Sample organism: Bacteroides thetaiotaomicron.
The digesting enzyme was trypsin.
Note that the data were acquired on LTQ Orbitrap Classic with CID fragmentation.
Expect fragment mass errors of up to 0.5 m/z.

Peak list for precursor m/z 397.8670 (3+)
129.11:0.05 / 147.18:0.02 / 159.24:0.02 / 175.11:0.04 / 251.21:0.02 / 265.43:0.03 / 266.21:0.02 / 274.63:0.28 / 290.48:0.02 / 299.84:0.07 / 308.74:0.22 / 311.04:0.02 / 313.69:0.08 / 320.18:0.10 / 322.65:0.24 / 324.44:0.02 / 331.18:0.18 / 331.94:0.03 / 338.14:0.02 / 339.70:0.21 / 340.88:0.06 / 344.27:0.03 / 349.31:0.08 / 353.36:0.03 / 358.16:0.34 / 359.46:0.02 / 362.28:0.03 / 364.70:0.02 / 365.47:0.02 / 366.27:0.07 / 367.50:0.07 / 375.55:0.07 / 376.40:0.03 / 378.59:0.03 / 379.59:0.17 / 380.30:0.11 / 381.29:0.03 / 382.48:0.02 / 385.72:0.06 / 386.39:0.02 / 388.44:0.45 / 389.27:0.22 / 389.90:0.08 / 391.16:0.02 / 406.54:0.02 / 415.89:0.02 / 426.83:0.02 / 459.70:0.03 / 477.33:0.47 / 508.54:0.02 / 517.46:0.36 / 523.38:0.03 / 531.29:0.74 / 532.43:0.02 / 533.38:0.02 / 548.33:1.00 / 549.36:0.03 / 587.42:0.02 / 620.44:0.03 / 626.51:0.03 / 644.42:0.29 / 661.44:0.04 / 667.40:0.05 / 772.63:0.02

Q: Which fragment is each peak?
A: 362.28 y3, 477.33 y4, 548.33 y5, 274.63 y5^2, 661.44 y6, 331.18 y6^2, 531.29 b5, 644.42 b6, 358.16 b7^2, 415.89 b8^2, 344.27 y3-H2O, 313.69 b6-H2O^2, 532.43 b5 13C, 549.36 y5 13C

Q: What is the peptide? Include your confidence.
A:
#1 KSADELADNTK: confident, 99%

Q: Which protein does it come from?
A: V-type ATP synthase subunit E (K0H07_15640, A0AAW4ZD09), residues 55 to 65; it is shared, with other genes numbering 2.

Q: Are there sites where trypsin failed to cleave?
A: The enzyme failed to cut after K1, giving a count of 1.

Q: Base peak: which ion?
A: m/z 548.33: y5, the last 5 residues (ADNTK), charge 1+.

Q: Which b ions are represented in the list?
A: b5, b6, b7 and b8.